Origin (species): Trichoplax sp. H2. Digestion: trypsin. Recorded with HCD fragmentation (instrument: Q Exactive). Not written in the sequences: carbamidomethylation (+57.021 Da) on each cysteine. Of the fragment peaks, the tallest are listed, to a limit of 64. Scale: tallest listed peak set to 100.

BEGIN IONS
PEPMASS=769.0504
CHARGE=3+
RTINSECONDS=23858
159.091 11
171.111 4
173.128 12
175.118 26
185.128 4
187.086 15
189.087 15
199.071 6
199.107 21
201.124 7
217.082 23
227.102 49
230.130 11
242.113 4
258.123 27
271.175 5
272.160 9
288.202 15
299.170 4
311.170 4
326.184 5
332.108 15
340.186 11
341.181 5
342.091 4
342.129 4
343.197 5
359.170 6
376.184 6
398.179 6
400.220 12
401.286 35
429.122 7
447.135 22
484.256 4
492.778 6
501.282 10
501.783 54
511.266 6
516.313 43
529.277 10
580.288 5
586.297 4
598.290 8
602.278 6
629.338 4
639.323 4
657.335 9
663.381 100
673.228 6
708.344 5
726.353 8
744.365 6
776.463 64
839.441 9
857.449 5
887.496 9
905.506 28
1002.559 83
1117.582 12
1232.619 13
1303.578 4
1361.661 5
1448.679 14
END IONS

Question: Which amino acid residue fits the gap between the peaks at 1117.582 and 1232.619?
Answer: The match is aspartate (D): gap 115.037, residue mass 115.027.

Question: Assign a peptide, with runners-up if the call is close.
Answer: AWTGLQSISEDDPELFDIIR (confidence 0.99)

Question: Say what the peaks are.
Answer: 159.091 [imm W], 171.111 [int GL], 173.128 [int SI-CO], 175.118 [y1], 189.087 [int SE-CO], 199.071 [int SE-H2O], 199.107 [int PE-CO], 201.124 [int SI], 217.082 [int SE], 227.102 [int PE], 230.130 [a2], 258.123 [b2], 271.175 [y2-NH3], 272.160 [int TGL], 288.202 [y2], 299.170 [int GLQ], 332.108 [int SED], 340.186 [int PEL], 342.129 [int DPE], 359.170 [b3], 376.184 [int LFD], 398.179 [b4-H2O], 400.220 [int TGLQ], 401.286 [y3], 447.135 [int SEDD], 492.778 [y8-H2O^2+], 501.282 [a5], 501.783 [y8^2+], 511.266 [b5-H2O], 516.313 [y4], 529.277 [b5], 602.278 [int PELFD], 629.338 [a6], 639.323 [b6-H2O], 657.335 [b6], 663.381 [y5], 726.353 [b7-H2O], 744.365 [b7], 776.463 [y6], 839.441 [b8-H2O], 857.449 [b8], 887.496 [y7-H2O], 905.506 [y7], 1002.559 [y8], 1117.582 [y9], 1232.619 [y10], 1303.578 [b12], 1361.661 [y11], 1448.679 [y12]

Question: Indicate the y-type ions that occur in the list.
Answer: y1, y2, y3, y4, y5, y6, y7, y8, y9, y10, y11 and y12.